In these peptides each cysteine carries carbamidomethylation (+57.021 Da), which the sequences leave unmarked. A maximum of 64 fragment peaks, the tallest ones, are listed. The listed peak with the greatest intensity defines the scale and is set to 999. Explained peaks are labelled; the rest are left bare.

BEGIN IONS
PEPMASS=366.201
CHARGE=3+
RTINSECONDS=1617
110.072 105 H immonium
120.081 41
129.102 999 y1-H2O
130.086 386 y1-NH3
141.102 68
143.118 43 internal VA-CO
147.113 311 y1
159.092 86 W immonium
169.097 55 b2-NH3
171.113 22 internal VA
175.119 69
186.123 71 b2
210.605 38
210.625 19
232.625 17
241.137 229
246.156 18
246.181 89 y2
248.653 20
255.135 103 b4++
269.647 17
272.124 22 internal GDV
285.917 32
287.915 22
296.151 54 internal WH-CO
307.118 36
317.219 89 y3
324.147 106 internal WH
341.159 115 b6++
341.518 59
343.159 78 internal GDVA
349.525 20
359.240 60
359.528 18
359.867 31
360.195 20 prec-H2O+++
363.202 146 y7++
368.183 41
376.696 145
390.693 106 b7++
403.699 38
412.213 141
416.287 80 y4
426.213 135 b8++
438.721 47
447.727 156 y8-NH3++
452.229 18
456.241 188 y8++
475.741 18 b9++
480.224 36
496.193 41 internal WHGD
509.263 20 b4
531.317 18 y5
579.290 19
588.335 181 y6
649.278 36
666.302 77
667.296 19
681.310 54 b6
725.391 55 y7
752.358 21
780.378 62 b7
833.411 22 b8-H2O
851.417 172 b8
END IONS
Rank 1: GKWHGDVAVK (very high)
Monoisotopic mass: 1095.5825 Da | Bonds covered: 8 of 9 | Precursor neutral mass: 1095.581 Da | Residues whose order the peaks leave open: G1-K2

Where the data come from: Taxonomy: Homo sapiens. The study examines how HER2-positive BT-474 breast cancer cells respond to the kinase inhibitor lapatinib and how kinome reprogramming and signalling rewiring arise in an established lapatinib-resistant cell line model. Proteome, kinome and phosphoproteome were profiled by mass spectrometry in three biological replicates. Conditions of this sample: material: cultured breast cancer cells. The protease used was trypsin. Fragmentation: HCD.